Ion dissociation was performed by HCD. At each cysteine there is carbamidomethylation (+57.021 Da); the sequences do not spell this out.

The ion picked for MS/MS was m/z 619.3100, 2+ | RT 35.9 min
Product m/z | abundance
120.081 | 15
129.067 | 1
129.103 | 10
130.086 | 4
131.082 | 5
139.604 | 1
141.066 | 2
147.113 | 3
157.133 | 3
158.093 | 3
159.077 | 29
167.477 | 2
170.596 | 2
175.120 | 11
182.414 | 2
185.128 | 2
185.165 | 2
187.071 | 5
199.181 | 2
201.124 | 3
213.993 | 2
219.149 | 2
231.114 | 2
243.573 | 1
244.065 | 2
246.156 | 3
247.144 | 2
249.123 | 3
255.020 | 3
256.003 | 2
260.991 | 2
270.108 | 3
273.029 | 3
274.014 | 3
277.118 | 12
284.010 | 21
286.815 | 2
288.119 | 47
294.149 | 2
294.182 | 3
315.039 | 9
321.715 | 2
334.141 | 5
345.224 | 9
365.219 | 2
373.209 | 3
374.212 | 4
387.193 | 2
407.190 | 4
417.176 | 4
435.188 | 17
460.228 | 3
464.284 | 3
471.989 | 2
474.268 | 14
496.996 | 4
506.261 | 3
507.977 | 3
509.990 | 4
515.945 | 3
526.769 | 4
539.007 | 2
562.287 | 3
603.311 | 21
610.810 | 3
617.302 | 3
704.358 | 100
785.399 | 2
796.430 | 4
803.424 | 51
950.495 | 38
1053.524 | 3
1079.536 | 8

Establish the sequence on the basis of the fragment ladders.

The 2+ precursor ion, m/z 619.3100, has neutral mass 1236.605 Da.

We read the y series from the C-terminus, starting from water plus a proton (19.018):
y1 175.120: +156.102 = R
y2 246.156: +71.036 = A
y3 345.224: +99.068 = V
y4 474.268: +129.044 = E
y5 603.311: +129.043 = E
y6 704.358: +101.047 = T
y7 803.424: +99.066 = V
y8 950.495: +147.071 = F
y9 1079.536: +129.041 = a mass that would fit E
From the last y ion to the intact peptide (MH+): 158.08 = a gap that could be A + S, or G + T

From a start of one proton (1.007), the b ions read from the N-terminal end:
b2 159.077: +158.070 = a gap that could be A + S, or G + T
b3 288.119: +129.042 = a mass that would fit E
b4 435.188: +147.069 = F

Reading, N- to C-terminus: [gap 158.070][gap 129.042]FVTEEVAR (unresolved stretches are given as masses).

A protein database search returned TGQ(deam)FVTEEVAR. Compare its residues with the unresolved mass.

- TG: calculated 158.069, observed 158.070
- Q(deam): calculated 129.043, observed 129.042
Total: 1236.599 Da calculated, 1236.605 Da from the precursor.

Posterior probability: 99%
Fragment ions:
imm. F: 120.081
a2: 131.082
b2-H2O: 141.066
y1-NH3: 158.093
b2: 159.077
y1: 175.120
internal-GQ(deam): 187.071
internal-VT: 201.124
internal-FV-CO: 219.149
y2: 246.156
internal-FV: 247.144
internal-Q(deam)F-CO: 249.123
b3-H2O: 270.108
internal-Q(deam)F: 277.118
b3: 288.119
internal-GQ(deam)F: 334.141
y3: 345.224
a4: 407.190
b4-H2O: 417.176
b4: 435.188
y4: 474.268
y5: 603.311
y6: 704.358
y7: 803.424
y8: 950.495
y9: 1079.536